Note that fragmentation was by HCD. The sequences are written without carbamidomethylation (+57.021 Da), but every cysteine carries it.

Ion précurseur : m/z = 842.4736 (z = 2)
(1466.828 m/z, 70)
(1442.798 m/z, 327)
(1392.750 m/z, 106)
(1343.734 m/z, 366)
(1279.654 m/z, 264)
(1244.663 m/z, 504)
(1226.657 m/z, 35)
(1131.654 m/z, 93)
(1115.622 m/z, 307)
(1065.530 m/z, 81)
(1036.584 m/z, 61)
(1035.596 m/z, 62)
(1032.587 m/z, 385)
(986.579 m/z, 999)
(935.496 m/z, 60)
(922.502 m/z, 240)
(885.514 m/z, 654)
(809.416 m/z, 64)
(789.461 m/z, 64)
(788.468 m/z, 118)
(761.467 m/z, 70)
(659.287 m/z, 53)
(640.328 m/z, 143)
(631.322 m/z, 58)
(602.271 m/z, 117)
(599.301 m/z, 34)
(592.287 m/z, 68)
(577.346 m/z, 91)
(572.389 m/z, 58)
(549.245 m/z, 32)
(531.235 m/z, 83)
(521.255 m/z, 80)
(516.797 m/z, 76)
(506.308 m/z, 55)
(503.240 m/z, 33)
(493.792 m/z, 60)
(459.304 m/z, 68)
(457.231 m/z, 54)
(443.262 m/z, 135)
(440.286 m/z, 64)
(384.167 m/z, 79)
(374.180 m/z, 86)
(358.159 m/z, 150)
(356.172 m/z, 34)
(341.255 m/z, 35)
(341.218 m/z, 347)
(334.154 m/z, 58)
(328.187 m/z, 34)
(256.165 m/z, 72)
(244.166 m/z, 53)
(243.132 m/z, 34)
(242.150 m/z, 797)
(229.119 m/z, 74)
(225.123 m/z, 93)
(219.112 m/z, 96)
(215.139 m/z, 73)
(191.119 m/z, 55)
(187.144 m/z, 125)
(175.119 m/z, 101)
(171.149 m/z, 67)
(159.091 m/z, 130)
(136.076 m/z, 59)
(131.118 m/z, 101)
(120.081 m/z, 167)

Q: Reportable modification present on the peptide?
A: Negative.

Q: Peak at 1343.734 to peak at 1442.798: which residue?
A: It works out to 99.064, which fits valine (V) (residue mass 99.068).

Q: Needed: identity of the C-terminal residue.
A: Arginine, written R.

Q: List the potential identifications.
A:
1. LQVVEEPQALAAFLR | 99%

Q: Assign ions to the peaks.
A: y9 = 986.579 | b2 = 242.150 | y11 = 1244.663 | y12 = 1343.734 | b3 = 341.218 | y13 = 1442.798 | y10 = 1115.622 | imm(F) = 120.081 | VEE internal = 358.159 | y1 = 175.119 | AF internal = 219.112 | b2-NH3 = 225.123 | y5 = 577.346 | VE internal = 229.119 | ALA internal = 256.165 | y7 = 761.467 | b4 = 440.286 | y9²⁺ = 493.792 | y4 = 506.308 | AF-CO internal = 191.119 | VVEE internal = 457.231 | y11-H2O = 1226.657 | VVE internal = 328.187

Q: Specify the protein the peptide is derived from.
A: Glutamate-rich WD repeat-containing protein 1 (GRWD1, Q9BQ67), residues 184 to 198.